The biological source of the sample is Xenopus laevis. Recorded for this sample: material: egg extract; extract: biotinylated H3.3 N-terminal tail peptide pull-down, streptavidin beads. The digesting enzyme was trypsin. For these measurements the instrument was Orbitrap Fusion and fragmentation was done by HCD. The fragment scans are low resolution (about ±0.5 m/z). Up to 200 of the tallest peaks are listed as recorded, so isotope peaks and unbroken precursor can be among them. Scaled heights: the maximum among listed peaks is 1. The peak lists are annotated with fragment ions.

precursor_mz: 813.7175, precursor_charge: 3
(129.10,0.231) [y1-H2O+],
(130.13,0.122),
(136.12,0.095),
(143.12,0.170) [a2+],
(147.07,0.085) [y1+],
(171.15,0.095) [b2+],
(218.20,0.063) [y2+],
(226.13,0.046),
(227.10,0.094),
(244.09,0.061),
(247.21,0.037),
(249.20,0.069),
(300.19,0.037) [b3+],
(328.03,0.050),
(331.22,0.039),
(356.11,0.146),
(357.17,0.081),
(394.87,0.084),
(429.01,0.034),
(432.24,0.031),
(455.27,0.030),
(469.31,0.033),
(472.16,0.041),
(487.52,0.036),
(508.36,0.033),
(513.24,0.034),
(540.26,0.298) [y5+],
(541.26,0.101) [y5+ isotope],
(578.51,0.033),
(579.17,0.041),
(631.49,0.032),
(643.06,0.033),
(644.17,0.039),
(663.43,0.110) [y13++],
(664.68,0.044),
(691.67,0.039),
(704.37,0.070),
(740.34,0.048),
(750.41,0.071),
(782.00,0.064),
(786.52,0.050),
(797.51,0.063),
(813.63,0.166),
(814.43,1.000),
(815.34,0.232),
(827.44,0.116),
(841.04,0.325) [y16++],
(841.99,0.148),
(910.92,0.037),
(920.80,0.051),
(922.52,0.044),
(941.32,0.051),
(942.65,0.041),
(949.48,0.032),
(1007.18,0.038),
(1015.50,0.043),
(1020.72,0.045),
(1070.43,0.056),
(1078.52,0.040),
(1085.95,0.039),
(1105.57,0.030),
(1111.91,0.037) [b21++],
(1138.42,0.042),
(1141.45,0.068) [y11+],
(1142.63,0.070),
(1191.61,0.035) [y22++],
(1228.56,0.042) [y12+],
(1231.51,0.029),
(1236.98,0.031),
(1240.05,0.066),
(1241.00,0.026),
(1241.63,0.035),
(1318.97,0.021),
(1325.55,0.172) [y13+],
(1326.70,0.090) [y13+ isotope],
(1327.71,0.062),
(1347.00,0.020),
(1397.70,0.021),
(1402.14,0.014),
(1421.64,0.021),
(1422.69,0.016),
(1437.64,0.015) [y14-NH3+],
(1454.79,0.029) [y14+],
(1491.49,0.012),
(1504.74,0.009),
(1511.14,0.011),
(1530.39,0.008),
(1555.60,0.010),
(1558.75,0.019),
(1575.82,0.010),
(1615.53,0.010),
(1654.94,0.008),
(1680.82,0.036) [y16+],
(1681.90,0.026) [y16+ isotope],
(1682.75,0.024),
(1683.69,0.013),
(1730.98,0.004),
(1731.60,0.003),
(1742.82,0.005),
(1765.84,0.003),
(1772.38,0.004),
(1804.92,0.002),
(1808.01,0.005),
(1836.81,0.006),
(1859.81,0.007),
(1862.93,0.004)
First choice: GLENMDVPEEPSAESDAQPPKAK (prob. 99%)
Formula: C102H163N27O40S; Monoisotopic mass: 2438.1271 Da; Error: +1.4 ppm; Intensity explained: 31%; Bonds covered: 11 of 22; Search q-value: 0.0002; Measured neutral mass: 2438.131 Da; Stretches of unproven order: N4-V7, P8-E9, A13-Q18, P19-K21